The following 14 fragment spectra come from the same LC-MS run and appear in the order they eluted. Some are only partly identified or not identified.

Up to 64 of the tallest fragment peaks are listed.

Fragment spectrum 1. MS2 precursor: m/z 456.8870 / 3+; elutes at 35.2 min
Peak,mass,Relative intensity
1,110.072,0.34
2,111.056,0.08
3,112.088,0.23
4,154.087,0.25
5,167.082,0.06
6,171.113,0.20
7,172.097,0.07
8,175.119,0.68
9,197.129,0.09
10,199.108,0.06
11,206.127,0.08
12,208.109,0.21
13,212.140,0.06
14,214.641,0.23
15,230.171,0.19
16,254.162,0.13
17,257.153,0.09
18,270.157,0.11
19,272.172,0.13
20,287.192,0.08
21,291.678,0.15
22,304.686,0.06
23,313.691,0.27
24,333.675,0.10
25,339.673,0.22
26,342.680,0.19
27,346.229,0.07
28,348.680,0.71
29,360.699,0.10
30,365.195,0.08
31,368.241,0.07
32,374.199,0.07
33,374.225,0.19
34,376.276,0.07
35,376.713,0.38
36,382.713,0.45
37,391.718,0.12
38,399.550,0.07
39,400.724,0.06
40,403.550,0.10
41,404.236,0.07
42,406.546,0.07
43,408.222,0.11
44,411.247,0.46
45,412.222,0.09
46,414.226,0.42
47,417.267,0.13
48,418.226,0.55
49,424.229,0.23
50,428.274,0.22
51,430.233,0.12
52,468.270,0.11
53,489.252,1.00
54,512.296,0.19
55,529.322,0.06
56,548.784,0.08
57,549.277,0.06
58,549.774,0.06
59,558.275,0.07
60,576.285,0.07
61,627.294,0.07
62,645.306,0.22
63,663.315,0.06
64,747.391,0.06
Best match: (tmt)-GSDSS(ph)PTPRR
Probability: 85%
Not ruled out: (tmt)-GSDSSPT(ph)PRR (prob. 10%)
Too few site-determining ions to place the modification firmly.
Calculated mass: 1367.6397 Da; Bond coverage: 8 of 9; Measured neutral mass: 1367.639 Da; Residues whose order the peaks leave open: P8-R9
Fragment matches under the best match:
mz,ion
175.119,y1
428.274,y3
214.641,y3^2
529.322,y4
313.691,y5^2
287.192,b1
374.225,b2
489.252,b3
576.285,b4
411.247,y3-17
206.127,y3-17^2
512.296,y4-17
304.686,y5-18^2
391.718,y7-98^2
558.275,b4-18
645.306,b5-98
548.784,b9-98^2
346.229,a2
424.229,parent-98^3
112.088,immonium R-17
230.171,tag ion

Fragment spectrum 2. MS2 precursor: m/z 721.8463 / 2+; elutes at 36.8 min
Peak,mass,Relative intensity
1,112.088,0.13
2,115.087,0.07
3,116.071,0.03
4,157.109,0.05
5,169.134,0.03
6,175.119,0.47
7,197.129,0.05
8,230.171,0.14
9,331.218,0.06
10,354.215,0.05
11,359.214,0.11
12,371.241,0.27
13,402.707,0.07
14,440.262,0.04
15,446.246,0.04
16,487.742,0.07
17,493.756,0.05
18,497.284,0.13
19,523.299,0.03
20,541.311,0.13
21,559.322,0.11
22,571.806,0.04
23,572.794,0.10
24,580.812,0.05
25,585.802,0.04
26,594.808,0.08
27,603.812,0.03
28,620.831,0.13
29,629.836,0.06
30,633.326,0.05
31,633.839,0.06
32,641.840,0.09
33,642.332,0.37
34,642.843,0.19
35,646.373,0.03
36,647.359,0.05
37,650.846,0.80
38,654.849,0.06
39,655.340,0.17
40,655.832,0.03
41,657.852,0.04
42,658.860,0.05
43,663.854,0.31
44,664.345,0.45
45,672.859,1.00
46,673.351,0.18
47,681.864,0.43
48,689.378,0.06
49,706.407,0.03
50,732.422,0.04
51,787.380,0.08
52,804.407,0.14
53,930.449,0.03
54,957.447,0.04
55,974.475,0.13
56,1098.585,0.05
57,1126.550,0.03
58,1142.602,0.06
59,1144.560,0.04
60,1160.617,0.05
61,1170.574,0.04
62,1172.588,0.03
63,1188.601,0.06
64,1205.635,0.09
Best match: (tmt)-ESSRDTS(ph)PVR
Probability: 95%
Calculated mass: 1441.6765 Da; Bond coverage: 6 of 9; Measured neutral mass: 1441.678 Da; Residues whose order the peaks leave open: S3-R4, T6-S7, P8-V9
Fragment matches:
mz,ion
175.119,y1
371.241,y3
359.214,b1
446.246,b2
689.378,b4
804.407,b5
402.707,b5^2
157.109,y1-18
354.215,y3-17
440.262,y4-98
541.311,y5-98
493.756,y9-98^2
787.380,b5-17
974.475,b7-98
487.742,b7-98^2
585.802,b9-98^2
331.218,a1
672.859,parent-98^2
112.088,immonium R-17
230.171,tag ion

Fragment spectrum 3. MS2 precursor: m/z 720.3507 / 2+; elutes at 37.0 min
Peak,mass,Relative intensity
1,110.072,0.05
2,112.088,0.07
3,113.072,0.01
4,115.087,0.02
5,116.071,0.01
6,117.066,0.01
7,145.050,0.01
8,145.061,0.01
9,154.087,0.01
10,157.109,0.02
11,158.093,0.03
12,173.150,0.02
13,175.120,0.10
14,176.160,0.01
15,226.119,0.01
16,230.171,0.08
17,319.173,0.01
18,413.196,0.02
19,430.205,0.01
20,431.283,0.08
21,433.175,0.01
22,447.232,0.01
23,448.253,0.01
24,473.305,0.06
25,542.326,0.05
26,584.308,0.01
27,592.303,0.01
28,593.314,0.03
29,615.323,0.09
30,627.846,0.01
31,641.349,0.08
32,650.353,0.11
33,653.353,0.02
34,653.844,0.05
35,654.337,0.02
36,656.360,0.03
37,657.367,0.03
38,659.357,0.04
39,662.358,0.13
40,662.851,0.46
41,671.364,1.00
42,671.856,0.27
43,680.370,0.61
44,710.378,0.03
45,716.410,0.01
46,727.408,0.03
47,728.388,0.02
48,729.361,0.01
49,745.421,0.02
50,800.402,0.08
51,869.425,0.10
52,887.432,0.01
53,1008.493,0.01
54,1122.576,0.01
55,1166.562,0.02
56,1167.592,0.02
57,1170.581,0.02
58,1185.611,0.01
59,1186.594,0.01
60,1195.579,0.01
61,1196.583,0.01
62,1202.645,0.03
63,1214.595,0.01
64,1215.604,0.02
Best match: (tmt)-SRS(ph)ANPAGAGSR
Probability: 75%
Not ruled out: (tmt)-S(ph)RSANPAGAGSR (prob. 20%)
Too few site-determining ions to place the modification firmly.
Measured neutral mass: 1438.687 Da
Fragment matches under the best match:
mz,ion
175.120,y1
319.173,y3
447.232,y5
615.323,y7
729.361,y8
800.402,y9
473.305,b2
157.109,y1-18
158.093,y1-17
430.205,y5-17
869.425,y10-98
542.326,b3-98
727.408,b5-98
448.253,b7-98^2
584.308,b11-98^2
671.364,parent-98^2
226.119,int PAG
112.088,immonium R-17
230.171,tag ion

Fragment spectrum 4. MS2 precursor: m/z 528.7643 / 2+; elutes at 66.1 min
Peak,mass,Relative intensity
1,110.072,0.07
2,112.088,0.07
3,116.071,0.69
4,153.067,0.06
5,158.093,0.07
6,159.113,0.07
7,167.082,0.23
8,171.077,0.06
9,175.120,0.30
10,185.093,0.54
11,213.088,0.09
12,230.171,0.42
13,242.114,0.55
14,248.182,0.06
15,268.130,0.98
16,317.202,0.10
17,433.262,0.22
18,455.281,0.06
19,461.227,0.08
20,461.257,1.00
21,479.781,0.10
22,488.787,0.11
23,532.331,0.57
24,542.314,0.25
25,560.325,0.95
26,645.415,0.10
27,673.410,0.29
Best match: (tmt)-SGSVLTS(ph)P
Probability: 95%
Calculated mass: 1055.5103 Da; Bond coverage: 5 of 7; Measured neutral mass: 1055.514 Da; Residues whose order the peaks leave open: G2-S3, T6-S7
Fragment matches:
mz,ion
116.071,y1
317.202,b1
461.257,b3
560.325,b4
673.410,b5
185.093,y2-98
542.314,b4-18
433.262,a3
532.331,a4
645.415,a5
230.171,tag ion

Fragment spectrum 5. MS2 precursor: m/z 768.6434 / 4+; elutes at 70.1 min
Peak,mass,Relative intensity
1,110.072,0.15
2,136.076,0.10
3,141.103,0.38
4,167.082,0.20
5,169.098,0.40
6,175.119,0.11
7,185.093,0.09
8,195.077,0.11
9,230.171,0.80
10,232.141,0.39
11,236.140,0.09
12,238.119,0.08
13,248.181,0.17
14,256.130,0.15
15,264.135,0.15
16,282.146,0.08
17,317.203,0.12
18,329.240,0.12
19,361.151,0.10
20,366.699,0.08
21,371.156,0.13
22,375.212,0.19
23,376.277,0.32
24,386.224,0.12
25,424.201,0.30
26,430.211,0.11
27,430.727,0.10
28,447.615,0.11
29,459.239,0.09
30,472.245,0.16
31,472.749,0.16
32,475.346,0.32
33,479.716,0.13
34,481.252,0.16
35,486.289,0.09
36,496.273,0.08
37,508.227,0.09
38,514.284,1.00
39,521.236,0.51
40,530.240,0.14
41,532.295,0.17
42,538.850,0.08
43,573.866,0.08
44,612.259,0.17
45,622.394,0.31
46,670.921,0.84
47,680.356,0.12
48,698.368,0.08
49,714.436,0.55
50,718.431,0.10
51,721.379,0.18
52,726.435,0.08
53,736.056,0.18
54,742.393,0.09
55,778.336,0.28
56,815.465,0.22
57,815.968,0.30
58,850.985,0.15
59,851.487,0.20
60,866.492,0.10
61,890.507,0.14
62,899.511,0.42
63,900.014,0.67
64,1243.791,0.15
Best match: (tmt)-SS(ph)QPS(ph)PTTVPASDSPPAK(tmt)QDVK(tmt)
Probability: 40%
Not ruled out: (tmt)-SS(ph)QPSPT(ph)TVPASDSPPAK(tmt)QDVK(tmt) (prob. 30%); (tmt)-SS(ph)QPSPTT(ph)VPASDSPPAK(tmt)QDVK(tmt) (prob. 20%)
Too few site-determining ions to place the modification firmly.
Measured neutral mass: 3070.544 Da
Fragment matches under the best match:
mz,ion
376.277,y1
475.346,y2
718.431,y4
573.866,y6^2
1243.791,y7
622.394,y7^2
670.921,y8^2
447.615,y8^3
714.436,y9^2
815.465,y11^2
850.985,y12^2
899.511,y13^2
317.203,b1
612.259,b3
890.507,y13-18^2
386.224,b2-98
514.284,b3-98
778.336,b5-98
238.119,int PAS-18
256.130,int PAS
264.135,int SPP-18
282.146,int SPP
371.156,int PASD
866.492,int PPAK(tmt)QD
230.171,tag ion
815.968,y11^2 M+1
851.487,y12^2 M+1
900.014,y13^2 M+1

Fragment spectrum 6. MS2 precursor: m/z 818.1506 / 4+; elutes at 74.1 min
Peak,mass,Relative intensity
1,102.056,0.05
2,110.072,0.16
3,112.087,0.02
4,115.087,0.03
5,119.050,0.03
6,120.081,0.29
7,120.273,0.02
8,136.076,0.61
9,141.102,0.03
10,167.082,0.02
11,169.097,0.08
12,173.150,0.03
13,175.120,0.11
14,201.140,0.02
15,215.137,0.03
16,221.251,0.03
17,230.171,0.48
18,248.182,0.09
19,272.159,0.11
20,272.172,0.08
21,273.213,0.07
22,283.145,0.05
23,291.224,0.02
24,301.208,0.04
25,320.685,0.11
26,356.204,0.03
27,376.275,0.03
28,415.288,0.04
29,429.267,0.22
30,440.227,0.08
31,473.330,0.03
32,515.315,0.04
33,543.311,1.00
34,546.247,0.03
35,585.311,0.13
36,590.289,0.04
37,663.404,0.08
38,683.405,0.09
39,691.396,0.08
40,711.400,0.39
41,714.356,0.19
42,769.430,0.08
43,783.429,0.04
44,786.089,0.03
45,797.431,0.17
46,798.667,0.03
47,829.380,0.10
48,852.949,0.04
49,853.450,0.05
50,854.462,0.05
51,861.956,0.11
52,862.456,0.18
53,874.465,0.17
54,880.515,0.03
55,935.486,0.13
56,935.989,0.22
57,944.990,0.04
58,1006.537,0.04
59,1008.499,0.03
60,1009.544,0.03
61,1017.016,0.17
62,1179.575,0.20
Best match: (tmt)-AQNPAYFEGK(tmt)PASLDEGAMAGARS(ph)HR
Probability: 35%
Not ruled out: (tmt)-AQNPAYFEGK(tmt)PAS(ph)LDEGAMAGARSHR (prob. 25%)
Too few site-determining ions to place the modification firmly.
Measured neutral mass: 3268.573 Da
Fragment matches under the best match:
mz,ion
175.120,y1
301.208,b1
429.267,b2
543.311,b3
711.400,b5
874.465,b6
273.213,a1
515.315,a3
683.405,a5
141.102,int PA-28
169.097,int PA
272.159,int ASL
356.204,int AGAR
415.288,int GK(tmt)
691.396,int FEGK(tmt)
102.056,immonium E
110.072,immonium H
112.087,immonium R-17
120.081,immonium F
136.076,immonium Y
230.171,tag ion

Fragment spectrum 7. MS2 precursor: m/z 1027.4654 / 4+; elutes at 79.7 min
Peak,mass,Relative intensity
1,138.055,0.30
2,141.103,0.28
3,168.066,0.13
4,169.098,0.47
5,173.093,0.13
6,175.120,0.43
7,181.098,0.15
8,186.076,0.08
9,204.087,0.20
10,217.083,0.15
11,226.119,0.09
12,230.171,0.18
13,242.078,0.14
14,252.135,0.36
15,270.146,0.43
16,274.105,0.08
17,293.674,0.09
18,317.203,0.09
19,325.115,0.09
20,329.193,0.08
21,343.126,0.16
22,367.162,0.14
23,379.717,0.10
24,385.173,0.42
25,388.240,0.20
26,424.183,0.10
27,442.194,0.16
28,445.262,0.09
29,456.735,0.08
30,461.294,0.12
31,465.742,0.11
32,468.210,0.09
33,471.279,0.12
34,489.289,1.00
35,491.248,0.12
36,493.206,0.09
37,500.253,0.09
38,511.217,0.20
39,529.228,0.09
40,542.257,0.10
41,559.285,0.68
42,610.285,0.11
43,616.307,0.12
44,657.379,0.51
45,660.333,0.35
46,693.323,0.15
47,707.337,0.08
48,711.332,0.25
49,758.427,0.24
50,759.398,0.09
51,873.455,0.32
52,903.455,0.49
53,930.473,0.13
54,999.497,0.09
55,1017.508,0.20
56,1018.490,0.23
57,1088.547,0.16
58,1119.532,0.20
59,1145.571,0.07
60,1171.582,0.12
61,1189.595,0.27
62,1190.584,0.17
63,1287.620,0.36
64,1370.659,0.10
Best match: (tmt)-SATPATDGSATPATDGSVT(ph)PATDGSIT(ph)PATDGSVTPATDR
Probability: 35%
Not ruled out: (tmt)-SATPATDGSATPATDGS(ph)VTPATDGSIT(ph)PATDGSVTPATDR (prob. 15%); (tmt)-SATPATDGSATPATDGSVTPATDGS(ph)IT(ph)PATDGSVTPATDR (prob. 10%); (tmt)-SATPATDGSATPAT(ph)DGSVTPATDGSIT(ph)PATDGSVTPATDR (prob. 10%)
Too few site-determining ions to place the modification firmly.
Measured neutral mass: 4105.832 Da
Fragment matches under the best match:
mz,ion
175.120,y1
559.285,y5
660.333,y6
759.398,y7
903.455,y9
1018.490,y10
1119.532,y11
1287.620,y13
317.203,b1
388.240,b2
489.289,b3
657.379,b5
758.427,b6
873.455,b7
930.473,b8
1017.508,b9
1088.547,b10
1189.595,b11
542.257,y5-17
1370.659,y14-98
471.279,b3-18
999.497,b9-18
1171.582,b11-18
461.294,a3
141.103,int PA-28
169.098,int PA
173.093,int AT
217.083,int TD
252.135,int ATP-18
270.146,int ATP
274.105,int TDG
385.173,int PATD
442.194,int PATDG
529.228,int PATDGS
230.171,tag ion

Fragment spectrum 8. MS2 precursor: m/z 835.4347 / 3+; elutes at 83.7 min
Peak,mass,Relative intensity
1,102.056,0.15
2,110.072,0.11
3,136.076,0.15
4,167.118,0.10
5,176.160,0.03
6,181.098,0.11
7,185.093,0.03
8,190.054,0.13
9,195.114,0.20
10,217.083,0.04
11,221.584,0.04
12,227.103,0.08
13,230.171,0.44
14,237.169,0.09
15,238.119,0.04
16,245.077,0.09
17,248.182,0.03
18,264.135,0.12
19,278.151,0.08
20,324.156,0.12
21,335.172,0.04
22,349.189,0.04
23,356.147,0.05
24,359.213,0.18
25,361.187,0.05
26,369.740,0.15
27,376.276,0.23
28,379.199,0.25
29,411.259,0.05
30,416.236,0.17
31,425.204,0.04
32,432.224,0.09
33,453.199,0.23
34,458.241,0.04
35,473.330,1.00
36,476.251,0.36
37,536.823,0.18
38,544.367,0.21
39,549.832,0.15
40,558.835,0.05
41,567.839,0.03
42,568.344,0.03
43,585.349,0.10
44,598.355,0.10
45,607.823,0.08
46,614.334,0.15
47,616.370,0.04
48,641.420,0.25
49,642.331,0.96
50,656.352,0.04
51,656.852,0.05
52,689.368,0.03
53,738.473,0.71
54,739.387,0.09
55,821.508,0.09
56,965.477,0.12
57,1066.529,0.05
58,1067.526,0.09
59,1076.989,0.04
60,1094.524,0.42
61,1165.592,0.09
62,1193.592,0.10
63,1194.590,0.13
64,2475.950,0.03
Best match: (tmt)-EGPEPPEEVPPPTT(ph)PPAPK(tmt)
Probability: 98%
Calculated mass: 2503.2653 Da; Bond coverage: 13 of 18; Measured neutral mass: 2503.282 Da; Residues whose order the peaks leave open: P3-E4, P6-E7, P11-T14
Fragment matches:
mz,ion
376.276,y1
473.330,y2
237.169,y2^2
544.367,y3
641.420,y4
738.473,y5
369.740,y5^2
607.823,y9^2
656.352,y10^2
359.213,b1
416.236,b2
642.331,b4
739.387,b5
965.477,b7
1094.524,b8
1193.592,b9
821.508,y6-98
411.259,y6-98^2
558.835,y9-98^2
614.334,a4
1066.529,a8
1165.592,a9
167.118,int PP-28
195.114,int PP
227.103,int PE
324.156,int PEP
356.147,int PEE
453.199,int EPPE
102.056,immonium E
230.171,tag ion
656.852,y10^2 M+1
1194.590,b9 M+1

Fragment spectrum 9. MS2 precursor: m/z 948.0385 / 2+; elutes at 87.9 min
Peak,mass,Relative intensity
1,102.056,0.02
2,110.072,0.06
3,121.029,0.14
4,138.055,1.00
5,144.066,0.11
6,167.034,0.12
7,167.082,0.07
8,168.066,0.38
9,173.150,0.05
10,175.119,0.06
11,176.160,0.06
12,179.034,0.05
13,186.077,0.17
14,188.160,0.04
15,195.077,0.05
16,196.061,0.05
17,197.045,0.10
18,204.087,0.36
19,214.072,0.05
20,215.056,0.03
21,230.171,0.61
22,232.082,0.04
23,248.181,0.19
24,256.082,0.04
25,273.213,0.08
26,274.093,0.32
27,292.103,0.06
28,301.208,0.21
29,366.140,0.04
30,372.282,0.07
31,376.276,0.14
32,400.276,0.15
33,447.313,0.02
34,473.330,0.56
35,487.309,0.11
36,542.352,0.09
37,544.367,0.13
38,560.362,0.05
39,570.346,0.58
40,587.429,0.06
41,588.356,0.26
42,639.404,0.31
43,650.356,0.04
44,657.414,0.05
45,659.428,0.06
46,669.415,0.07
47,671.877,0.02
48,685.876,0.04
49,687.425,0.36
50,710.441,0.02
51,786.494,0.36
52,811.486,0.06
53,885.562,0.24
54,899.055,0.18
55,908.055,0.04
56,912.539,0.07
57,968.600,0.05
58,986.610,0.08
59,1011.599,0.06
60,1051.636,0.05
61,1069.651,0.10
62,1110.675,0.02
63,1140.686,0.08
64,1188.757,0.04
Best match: (tmt)-AVSTVVVTT(ph)APSPK(tmt)
Probability: 95%
Calculated mass: 1894.0582 Da; Bond coverage: 12 of 13; Measured neutral mass: 1894.062 Da; Residues whose order the peaks leave open: T9-A10
Fragment matches:
mz,ion
376.276,y1
473.330,y2
560.362,y3
657.414,y4
301.208,b1
400.276,b2
487.309,b3
588.356,b4
687.425,b5
786.494,b6
885.562,b7
986.610,b8
542.352,y3-18
639.404,y4-18
710.441,y5-18
811.486,y6-98
912.539,y7-98
1011.599,y8-98
1110.675,y9-98
570.346,b4-18
669.415,b5-18
968.600,b8-18
1069.651,b9-98
1140.686,b10-98
273.213,a1
372.282,a2
659.428,a5
899.055,parent-98^2
230.171,tag ion

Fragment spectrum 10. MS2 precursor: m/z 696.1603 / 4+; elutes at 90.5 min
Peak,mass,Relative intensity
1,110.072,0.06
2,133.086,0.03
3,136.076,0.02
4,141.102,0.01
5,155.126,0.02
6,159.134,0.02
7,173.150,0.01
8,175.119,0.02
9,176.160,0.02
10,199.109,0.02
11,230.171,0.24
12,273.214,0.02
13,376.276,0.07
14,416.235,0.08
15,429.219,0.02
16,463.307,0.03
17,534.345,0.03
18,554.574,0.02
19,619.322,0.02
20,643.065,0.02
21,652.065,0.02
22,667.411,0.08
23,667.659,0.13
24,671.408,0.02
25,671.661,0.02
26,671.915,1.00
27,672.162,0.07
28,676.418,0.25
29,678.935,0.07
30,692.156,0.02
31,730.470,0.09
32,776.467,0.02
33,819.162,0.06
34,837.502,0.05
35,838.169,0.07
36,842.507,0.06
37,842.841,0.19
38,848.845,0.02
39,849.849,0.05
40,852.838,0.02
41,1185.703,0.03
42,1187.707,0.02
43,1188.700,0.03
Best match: (tmt)-ADSRES(ph)LK(tmt)PATK(tmt)PVASK(tmt)
Probability: 60%
Not ruled out: (tmt)-ADS(ph)RESLK(tmt)PATK(tmt)PVASK(tmt) (prob. 30%)
Too few site-determining ions to place the modification firmly.
Measured neutral mass: 2780.612 Da
Fragment matches under the best match:
mz,ion
376.276,y1
463.307,y2
534.345,y3
730.470,y5
678.935,y9^2
416.235,b2
429.219,b6-98^2
273.214,a1
671.661,parent-98^4
230.171,tag ion

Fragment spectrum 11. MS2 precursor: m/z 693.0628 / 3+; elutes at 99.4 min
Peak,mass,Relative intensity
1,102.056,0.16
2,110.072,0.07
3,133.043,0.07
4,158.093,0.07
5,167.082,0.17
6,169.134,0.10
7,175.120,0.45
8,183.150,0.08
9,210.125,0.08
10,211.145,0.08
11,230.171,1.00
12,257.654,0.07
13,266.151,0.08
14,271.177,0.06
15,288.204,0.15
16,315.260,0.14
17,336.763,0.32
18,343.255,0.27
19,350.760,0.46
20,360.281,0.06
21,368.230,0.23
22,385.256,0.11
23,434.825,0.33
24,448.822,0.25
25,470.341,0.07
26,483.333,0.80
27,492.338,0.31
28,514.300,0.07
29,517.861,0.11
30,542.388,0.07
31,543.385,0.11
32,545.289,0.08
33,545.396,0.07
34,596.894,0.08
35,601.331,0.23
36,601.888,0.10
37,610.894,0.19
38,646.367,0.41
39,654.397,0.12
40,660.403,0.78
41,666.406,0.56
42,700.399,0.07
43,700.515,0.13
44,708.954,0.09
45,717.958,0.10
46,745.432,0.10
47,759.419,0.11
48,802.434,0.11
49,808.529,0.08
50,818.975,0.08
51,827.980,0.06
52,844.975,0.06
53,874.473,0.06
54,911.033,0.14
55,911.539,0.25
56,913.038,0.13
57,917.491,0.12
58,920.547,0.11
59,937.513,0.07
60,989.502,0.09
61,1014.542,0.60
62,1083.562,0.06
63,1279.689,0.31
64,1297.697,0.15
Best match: (tmt)-LK(tmt)PVS(ph)PGTITC(cam)PLR
Probability: 99%
Calculated mass: 2076.1572 Da; Bond coverage: 10 of 13; Measured neutral mass: 2076.167 Da; Residues whose order the peaks leave open: P3-V4, G7-T8, I9-T10
Fragment matches:
mz,ion
175.120,y1
288.204,y2
385.256,y3
545.289,y4
759.419,y6
917.491,y8
1014.542,y9
343.255,b1
700.515,b2
350.760,b2^2
448.822,b4^2
158.093,y1-17
271.177,y2-17
368.230,y3-17
1083.562,y10-98
1279.689,y12-98
818.975,y13-98^2
483.333,b5-98^2
610.894,b8-98^2
717.958,b10-98^2
315.260,a1
660.403,parent-98^3
183.150,int PL-28
211.145,int PL
133.043,immonium C(cam)
230.171,tag ion

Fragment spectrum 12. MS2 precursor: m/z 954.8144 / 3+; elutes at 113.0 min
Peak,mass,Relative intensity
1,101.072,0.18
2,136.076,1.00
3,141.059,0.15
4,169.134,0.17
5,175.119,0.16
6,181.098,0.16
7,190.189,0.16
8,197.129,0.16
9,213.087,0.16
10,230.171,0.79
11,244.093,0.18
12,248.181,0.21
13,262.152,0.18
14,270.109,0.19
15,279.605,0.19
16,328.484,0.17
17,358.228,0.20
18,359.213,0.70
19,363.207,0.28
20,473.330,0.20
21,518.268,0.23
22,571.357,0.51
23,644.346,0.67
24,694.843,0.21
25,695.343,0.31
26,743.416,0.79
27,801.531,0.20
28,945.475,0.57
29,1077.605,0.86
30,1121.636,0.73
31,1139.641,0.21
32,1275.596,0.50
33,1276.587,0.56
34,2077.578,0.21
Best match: (tmt)-EPTSVSDSENIAAIPSPVTS(ph)PVLSR
Probability: 70%
Not ruled out: (tmt)-EPTSVSDSENIAAIPSPVT(ph)SPVLSR (prob. 10%); (tmt)-EPTSVSDSENIAAIPS(ph)PVTSPVLSR (prob. 5%)
Too few site-determining ions to place the modification firmly.
Measured neutral mass: 2861.421 Da
Fragment matches under the best match:
mz,ion
175.119,y1
262.152,y2
571.357,y5
518.268,y9^2
359.213,b1
644.346,b4
743.416,b5
945.475,b7
1275.596,b10
1121.636,y11-98
169.134,int PV-28
197.129,int PV
244.093,int EN
230.171,tag ion

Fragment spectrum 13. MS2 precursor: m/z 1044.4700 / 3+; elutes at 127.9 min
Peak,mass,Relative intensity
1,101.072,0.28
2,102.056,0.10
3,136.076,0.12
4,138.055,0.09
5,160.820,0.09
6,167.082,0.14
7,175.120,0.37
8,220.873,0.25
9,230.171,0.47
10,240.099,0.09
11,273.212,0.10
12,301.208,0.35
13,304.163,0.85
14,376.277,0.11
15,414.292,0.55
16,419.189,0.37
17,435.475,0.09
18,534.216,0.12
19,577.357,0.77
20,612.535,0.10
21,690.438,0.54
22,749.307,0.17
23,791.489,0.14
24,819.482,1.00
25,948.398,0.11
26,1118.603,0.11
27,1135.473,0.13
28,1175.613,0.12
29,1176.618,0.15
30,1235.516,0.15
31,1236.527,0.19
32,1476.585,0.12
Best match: (tmt)-ALYLEPSDGVS(ph)PTQETGEAQSQDDER
Probability: 80%
Not ruled out: (tmt)-ALYLEPSDGVSPT(ph)QETGEAQSQDDER (prob. 15%)
Too few site-determining ions to place the modification firmly.
Measured neutral mass: 3130.388 Da
Fragment matches under the best match:
mz,ion
175.120,y1
304.163,y2
419.189,y3
534.216,y4
749.307,y6
948.398,y8
1235.516,y11
301.208,b1
414.292,b2
577.357,b3
690.438,b4
819.482,b5
1118.603,b8
1175.613,b9
273.212,a1
791.489,a5
101.072,immonium Q
102.056,immonium E
136.076,immonium Y
230.171,tag ion
1176.618,b9 M+1
1236.527,y11 M+1

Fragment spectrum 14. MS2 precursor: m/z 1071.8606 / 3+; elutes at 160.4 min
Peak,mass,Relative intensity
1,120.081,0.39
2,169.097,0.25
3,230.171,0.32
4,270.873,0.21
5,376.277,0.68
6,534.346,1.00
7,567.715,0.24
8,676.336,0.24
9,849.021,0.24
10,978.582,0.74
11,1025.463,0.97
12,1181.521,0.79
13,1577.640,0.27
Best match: (tmt)-ESETFSDSS(ph)PIEIIDEFPTFVSAK(tmt)
Probability: 75%
Not ruled out: (tmt)-ESETFSDS(ph)SPIEIIDEFPTFVSAK(tmt) (prob. 15%)
Too few site-determining ions to place the modification firmly.
Measured neutral mass: 3212.560 Da
Fragment matches under the best match:
mz,ion
376.277,y1
534.346,y3
978.582,y7
676.336,b4
1025.463,b7
1181.521,b9-98
120.081,immonium F
230.171,tag ion

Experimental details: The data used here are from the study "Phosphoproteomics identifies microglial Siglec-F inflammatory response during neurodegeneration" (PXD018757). Species: Mus musculus. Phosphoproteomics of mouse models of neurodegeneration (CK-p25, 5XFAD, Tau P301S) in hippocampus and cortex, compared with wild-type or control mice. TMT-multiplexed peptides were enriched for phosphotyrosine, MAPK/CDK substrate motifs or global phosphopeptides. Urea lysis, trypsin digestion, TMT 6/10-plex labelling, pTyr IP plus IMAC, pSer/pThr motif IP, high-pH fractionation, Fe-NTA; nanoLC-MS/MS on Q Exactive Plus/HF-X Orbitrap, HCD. Sample conditions: method: TMT labelled, phosphopeptide enrichment, LC-MS/MS. Digested with trypsin. Which fragmentation method? HCD.